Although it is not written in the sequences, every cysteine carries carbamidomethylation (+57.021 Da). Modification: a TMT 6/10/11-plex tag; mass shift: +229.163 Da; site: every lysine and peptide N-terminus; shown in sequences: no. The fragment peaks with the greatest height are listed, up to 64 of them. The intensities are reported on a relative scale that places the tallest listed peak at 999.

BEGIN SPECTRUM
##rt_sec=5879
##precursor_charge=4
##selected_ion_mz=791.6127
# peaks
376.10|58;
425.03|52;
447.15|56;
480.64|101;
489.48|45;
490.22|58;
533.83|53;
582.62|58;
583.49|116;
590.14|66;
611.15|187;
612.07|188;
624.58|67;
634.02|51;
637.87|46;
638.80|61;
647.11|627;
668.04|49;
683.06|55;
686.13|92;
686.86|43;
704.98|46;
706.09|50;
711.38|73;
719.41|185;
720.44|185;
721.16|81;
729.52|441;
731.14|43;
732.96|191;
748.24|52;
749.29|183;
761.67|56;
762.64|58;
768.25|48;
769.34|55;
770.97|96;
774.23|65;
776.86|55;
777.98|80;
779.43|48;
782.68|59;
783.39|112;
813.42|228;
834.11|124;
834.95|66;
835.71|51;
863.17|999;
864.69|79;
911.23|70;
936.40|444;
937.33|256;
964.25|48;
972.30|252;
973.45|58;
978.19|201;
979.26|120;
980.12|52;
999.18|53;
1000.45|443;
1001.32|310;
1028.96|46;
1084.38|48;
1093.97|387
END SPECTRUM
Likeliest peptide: MCINTEWGAFGDDGSLEDIRTEFDR
Posterior probability: 0.99
Could also be: none
PTMs: only the fixed ones | Monoisotopic mass: 3162.4226 Da | Precursor error: -0.3 ppm | Protein match: Hexokinase-1 (Hk1, P17710) | Species: Mus musculus
Explained peaks: y12^2 (719.41), y13^2 (776.86), y15^2 (863.17), y17^2 (972.30), y18^2 (1000.45), y19^2 (1093.97), y19^3 (729.52), b4 (748.24), b9^2 or y10^2 (647.11), a4 or b10^2 (720.44), y7 or y16^2 (936.40)

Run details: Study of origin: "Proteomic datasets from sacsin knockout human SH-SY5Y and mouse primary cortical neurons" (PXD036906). Material from Mus musculus was analysed. Cleavage enzyme: trypsin. Fragmented using CID. Fragment masses are of low resolution, good to about 0.5 m/z.